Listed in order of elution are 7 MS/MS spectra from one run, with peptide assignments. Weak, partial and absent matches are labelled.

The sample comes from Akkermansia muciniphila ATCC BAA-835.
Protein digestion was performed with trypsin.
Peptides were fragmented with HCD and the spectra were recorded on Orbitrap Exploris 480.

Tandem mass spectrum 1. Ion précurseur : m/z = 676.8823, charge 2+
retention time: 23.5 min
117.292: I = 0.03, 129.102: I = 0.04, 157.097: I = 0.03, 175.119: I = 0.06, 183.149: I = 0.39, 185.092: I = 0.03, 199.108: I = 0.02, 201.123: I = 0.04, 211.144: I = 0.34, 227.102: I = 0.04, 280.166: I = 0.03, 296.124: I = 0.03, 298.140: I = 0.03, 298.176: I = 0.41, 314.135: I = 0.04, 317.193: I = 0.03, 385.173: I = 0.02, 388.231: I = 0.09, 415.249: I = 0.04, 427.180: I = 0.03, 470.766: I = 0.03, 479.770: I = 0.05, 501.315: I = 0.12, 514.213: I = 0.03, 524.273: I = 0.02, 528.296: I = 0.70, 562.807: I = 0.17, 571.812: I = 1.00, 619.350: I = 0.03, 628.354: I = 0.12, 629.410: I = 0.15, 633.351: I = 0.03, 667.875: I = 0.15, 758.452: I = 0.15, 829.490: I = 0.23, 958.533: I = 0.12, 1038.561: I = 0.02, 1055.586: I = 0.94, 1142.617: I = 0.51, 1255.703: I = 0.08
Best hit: PLSPEAEKLAAAR
Chance of being right: 99%
PTMs: none
Formula: C59H101N17O19
Mass error: +3.0 ppm
Bond coverage: 11 of 12
Protein match: Protein RecA (recA, B2UPW5)
Order taken from the database: none
Peak identities: [(157.097, "internal SP-CO"), (175.119, "y1"), (183.149, "a2"), (185.092, "internal SP"), (199.108, "internal PE-CO"), (201.123, "internal LS"), (211.144, "b2"), (227.102, "internal PE"), (280.166, "b3-H2O"), (296.124, "internal SPE-H2O"), (298.140, "internal PEA"), (298.176, "b3"), (314.135, "internal SPE"), (317.193, "y3"), (385.173, "internal SPEA"), (388.231, "y4"), (415.249, "y8++"), (427.180, "internal PEAE"), (470.766, "y9-H2O++"), (479.770, "y9++"), (501.315, "y5"), (524.273, "b5"), (528.296, "y10++"), (562.807, "y11-H2O++"), (571.812, "y11++"), (619.350, "y12-H2O++"), (628.354, "y12++"), (629.410, "y6"), (667.875, "precursor-H2O++"), (758.452, "y7"), (829.490, "y8"), (958.533, "y9"), (1038.561, "y10-NH3"), (1055.586, "y10"), (1142.617, "y11"), (1255.703, "y12")]

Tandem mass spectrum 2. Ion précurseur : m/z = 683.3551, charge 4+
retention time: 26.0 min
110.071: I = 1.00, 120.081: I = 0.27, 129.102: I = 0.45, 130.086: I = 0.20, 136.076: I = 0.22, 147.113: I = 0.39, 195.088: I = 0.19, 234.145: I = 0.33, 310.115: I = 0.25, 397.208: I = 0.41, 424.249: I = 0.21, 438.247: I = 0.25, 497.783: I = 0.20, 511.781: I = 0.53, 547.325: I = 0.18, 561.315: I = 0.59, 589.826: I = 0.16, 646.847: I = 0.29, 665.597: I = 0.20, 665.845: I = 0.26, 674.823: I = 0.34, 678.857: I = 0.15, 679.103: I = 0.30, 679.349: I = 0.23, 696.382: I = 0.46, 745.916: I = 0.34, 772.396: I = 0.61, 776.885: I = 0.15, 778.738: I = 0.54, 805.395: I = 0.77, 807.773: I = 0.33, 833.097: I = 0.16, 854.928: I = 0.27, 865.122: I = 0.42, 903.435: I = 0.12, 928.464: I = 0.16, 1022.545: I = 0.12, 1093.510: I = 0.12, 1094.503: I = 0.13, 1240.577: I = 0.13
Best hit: HGDKRAPIFVGGGVVFGPRPC[Propionamide]DYSK
Chance of being right: 70%
Peak identities: [(110.071, "Imm-H"), (120.081, "Imm-F"), (129.102, "y1-H2O"), (130.086, "y1-NH3"), (136.076, "Imm-Y"), (147.113, "y1"), (195.088, "b2"), (234.145, "y2"), (310.115, "b3"), (397.208, "y3"), (438.247, "b8++"), (511.781, "b9++"), (561.315, "b10++"), (589.826, "b11++"), (646.847, "b13++"), (678.857, "precursor-H2O++++"), (679.103, "precursor-NH3++++"), (679.349, "precursor-NH3++++ 13C"), (696.382, "b14++"), (745.916, "b15++"), (776.885, "y14++"), (778.738, "b22+++"), (805.395, "y15++"), (807.773, "y22+++"), (833.097, "b23+++"), (854.928, "y16++"), (865.122, "y24+++"), (928.464, "y17++"), (1022.545, "b9"), (1093.510, "y9"), (1240.577, "y10")]

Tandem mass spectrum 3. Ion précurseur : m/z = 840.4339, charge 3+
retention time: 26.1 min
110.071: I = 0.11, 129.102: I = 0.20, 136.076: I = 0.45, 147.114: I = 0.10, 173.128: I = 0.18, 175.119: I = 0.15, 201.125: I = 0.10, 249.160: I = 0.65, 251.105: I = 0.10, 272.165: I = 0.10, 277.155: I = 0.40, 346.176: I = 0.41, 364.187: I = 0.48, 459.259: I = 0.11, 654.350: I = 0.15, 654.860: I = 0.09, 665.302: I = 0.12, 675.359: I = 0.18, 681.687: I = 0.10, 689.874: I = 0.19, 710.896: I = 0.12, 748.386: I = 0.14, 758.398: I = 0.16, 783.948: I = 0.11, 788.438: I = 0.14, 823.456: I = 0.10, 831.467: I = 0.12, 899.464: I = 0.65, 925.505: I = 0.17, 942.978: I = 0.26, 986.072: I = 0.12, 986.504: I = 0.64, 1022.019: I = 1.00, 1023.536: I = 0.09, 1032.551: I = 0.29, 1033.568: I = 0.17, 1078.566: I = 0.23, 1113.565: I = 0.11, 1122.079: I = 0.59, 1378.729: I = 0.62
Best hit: LYSIASSPNAHPEQVHLC[Propionamide]VGAVR
Chance of being right: 70%
Peak identities: [(110.071, "Imm-H"), (136.076, "Imm-Y"), (173.128, "internal SI-CO"), (175.119, "y1"), (201.125, "internal SI"), (249.160, "a2"), (251.105, "internal YS"), (277.155, "b2"), (346.176, "b3-H2O"), (364.187, "b3"), (459.259, "b4-H2O"), (675.359, "y6"), (689.874, "y12++"), (748.386, "y21+++"), (758.398, "y13++"), (788.438, "y7"), (899.464, "y16++"), (925.505, "y8"), (942.978, "y17++"), (986.504, "y18++"), (1022.019, "y19++"), (1078.566, "y20++"), (1113.565, "y21-NH3++"), (1122.079, "y21++"), (1378.729, "y12")]

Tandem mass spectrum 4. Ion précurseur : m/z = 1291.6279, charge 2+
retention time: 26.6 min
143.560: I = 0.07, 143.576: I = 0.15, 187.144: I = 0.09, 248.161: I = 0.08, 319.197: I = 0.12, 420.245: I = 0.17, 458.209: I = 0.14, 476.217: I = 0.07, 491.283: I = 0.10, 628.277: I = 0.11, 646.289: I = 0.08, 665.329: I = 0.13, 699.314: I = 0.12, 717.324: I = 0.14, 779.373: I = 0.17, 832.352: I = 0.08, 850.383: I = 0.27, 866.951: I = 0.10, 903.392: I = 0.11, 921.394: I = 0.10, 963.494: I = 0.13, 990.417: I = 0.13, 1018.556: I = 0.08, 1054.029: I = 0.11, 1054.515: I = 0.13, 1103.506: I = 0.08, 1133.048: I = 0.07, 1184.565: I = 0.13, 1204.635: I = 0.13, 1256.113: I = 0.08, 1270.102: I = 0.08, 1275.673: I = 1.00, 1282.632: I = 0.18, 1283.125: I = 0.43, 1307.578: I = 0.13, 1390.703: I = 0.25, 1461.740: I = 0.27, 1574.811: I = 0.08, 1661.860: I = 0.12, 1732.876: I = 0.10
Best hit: TICSASTADASIADPSKLANC[Propionamide]ATATK
Chance of being right: 90%
PTMs: propionamide on C21
Formula: C105H180N30O41S2
Mass error: +1.9 ppm
Bond coverage: 16 of 25
Protein match: Large ribosomal subunit protein uL18 (rplR, B2UQM6)
Order taken from the database: T1-I2, S4-A5, S6-D9, P15-K17, L18-A19, T25-K26
Peak identities: [(187.144, "a2"), (248.161, "y2"), (319.197, "y3"), (420.245, "y4"), (458.209, "b5-H2O"), (476.217, "b5"), (491.283, "y5"), (646.289, "b7-H2O"), (665.329, "y6"), (717.324, "b8-H2O"), (779.373, "y7"), (832.352, "b9-H2O"), (866.951, "y17++"), (903.392, "b10-H2O"), (921.394, "b10"), (963.494, "y9"), (990.417, "b11-H2O"), (1054.029, "y21++"), (1103.506, "b12-H2O"), (1133.048, "y23++"), (1184.565, "y24++"), (1275.673, "y12"), (1282.632, "precursor-H2O++"), (1283.125, "precursor-NH3++"), (1307.578, "b14"), (1390.703, "y13"), (1461.740, "y14"), (1574.811, "y15"), (1661.860, "y16")]

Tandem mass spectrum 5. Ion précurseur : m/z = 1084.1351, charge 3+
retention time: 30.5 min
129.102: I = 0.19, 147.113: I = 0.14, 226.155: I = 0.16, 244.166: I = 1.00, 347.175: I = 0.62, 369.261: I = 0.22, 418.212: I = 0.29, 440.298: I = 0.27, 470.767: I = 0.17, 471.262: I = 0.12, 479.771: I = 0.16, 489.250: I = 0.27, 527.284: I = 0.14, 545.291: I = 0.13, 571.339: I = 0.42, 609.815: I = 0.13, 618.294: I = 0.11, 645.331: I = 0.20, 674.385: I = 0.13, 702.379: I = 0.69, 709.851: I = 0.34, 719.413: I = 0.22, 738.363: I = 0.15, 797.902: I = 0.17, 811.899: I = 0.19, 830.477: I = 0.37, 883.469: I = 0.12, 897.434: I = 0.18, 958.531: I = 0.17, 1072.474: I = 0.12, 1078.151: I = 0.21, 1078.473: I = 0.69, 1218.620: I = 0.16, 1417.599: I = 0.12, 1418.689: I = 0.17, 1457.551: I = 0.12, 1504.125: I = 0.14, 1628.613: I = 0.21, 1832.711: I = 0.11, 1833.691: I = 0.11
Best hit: RVLAMMKQM[Oxidation]EAEGFGNCT[Dehydrated]NQYECEAACPK
Chance of being right: 15%
Could also be: RVLAMMKQM[Oxidation]EAEGFGNCTNQYE[Dehydrated]CEAACPK (10%); RVLAMMKQM[Oxidation]E[Dehydrated]AEGFGNCTNQYECEAACPK (5%); RVLAMMKQM[Oxidation]EAE[Dehydrated]GFGNCTNQYECEAACPK (5%)
Peak identities, assuming the first: [(129.102, "y1-H2O"), (147.113, "y1"), (226.155, "y2-H2O"), (244.166, "y2"), (347.175, "y3"), (369.261, "b3"), (418.212, "y4"), (440.298, "b4"), (470.767, "b8-H2O++"), (479.771, "b8++"), (489.250, "y5"), (571.339, "b5"), (618.294, "y6"), (674.385, "a6"), (702.379, "b6"), (830.477, "b7"), (958.531, "b8"), (1504.125, "b27++")]

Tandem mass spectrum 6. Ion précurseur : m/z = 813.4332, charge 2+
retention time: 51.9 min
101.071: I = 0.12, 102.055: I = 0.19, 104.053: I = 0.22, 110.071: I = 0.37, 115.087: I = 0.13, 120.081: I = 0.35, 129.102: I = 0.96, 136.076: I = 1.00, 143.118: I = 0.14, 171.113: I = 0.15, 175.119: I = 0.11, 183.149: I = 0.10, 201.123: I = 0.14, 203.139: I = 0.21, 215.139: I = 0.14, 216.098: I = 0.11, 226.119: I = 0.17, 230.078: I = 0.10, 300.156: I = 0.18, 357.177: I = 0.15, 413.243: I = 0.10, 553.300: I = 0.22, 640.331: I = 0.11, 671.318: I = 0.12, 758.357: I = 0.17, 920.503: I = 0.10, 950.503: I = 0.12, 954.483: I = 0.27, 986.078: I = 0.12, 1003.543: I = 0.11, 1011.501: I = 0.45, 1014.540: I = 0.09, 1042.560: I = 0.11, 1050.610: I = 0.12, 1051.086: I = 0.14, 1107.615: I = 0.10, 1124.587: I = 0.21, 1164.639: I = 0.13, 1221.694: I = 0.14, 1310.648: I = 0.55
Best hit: LGLEEESPVGLADLIA
Chance of being right: 99%
PTMs: none
Formula: C72H120N16O26
Mass error: -2.5 ppm
Bond coverage: 8 of 15
Protein match: DNA-directed RNA polymerase subunit alpha (rpoA, B2UL53)
Order taken from the database: L1-G2, L3-E4, E5-S7, P8-V9, A12-D13, I15-A16
Peak identities: [(102.055, "Imm-E"), (143.118, "a2"), (171.113, "b2"), (203.139, "y2"), (300.156, "internal GLE"), (357.177, "internal GLAD"), (413.243, "b4"), (553.300, "internal PVGLAD"), (758.357, "b7"), (954.483, "b9"), (1011.501, "b10"), (1124.587, "b11"), (1310.648, "b13")]

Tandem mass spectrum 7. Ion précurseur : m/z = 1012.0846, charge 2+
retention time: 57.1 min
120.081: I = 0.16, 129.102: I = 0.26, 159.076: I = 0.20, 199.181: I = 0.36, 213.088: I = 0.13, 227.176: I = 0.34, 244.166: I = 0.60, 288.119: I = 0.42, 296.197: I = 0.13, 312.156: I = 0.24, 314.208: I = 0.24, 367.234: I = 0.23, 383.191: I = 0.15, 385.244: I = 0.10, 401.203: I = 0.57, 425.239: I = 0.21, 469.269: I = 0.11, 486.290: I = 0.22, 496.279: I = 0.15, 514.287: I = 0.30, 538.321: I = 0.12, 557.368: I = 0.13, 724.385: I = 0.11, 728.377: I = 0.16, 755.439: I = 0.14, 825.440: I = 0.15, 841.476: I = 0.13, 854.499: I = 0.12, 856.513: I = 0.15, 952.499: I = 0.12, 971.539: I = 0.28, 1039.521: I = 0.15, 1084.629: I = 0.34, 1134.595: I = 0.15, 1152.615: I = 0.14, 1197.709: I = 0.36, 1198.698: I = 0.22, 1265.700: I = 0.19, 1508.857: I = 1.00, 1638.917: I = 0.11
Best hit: LLSAEPDVIIDAIDSLIPK as its M+1 isotope
Chance of being right: 90%
PTMs: none
Formula: C92H156N20O30
Bond coverage: 10 of 18
Protein match: UBA/THIF-type NAD/FAD binding protein (Amuc_0073, B2ULC9)
Order taken from the database: P6-V8, A12-D14, S15-I17, P18-K19
Peak identities: [(129.102, "y1-H2O"), (159.076, "internal SA"), (199.181, "a2"), (213.088, "internal PD"), (227.176, "b2"), (244.166, "y2"), (288.119, "internal SAE"), (296.197, "b3-H2O"), (312.156, "internal PDV"), (314.208, "b3"), (367.234, "b4-H2O"), (385.244, "b4"), (401.203, "internal LSAE"), (425.239, "internal PDVI"), (486.290, "a5"), (496.279, "b5-H2O"), (514.287, "b5"), (538.321, "internal PDVII"), (557.368, "y5"), (825.440, "b8"), (856.513, "y8"), (971.539, "y9"), (1084.629, "y10"), (1197.709, "y11"), (1508.857, "y14")]